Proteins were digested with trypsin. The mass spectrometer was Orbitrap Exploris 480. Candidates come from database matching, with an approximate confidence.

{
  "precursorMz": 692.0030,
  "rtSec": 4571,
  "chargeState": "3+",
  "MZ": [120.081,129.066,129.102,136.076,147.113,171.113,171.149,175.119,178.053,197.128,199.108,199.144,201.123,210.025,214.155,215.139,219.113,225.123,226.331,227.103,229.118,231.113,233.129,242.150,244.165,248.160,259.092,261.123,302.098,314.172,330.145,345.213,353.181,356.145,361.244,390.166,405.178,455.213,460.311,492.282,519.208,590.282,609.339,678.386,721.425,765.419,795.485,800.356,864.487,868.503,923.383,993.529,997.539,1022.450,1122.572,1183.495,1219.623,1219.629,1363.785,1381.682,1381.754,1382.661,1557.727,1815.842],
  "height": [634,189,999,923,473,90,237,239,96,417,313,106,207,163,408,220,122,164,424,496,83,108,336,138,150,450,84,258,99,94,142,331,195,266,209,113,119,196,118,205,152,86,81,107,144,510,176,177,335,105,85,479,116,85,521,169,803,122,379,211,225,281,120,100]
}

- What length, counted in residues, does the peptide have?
  It has 17 residues.

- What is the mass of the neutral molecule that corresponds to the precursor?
  2072.987 Da, where the mass equals 3 times (m/z − 1.00728).

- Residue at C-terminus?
  Lysine, written K.

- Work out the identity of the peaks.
  y1 = 147.113, y2 = 248.160, y3 = 345.213, y4 = 492.282, y6 = 721.425, y8 = 997.539, y13 = 1557.727, b2 = 242.150, y1-18 = 129.102, y15-17 = 1815.842, b2-17 = 225.123, b3-17 = 353.181, b7-18 = 800.356, a2 = 214.155, int ADD = 302.098, int QEF = 405.178, immonium F = 120.081

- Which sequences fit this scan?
  QIQFADDMQEFTKFPTK
Confidence in the match: secure, 99%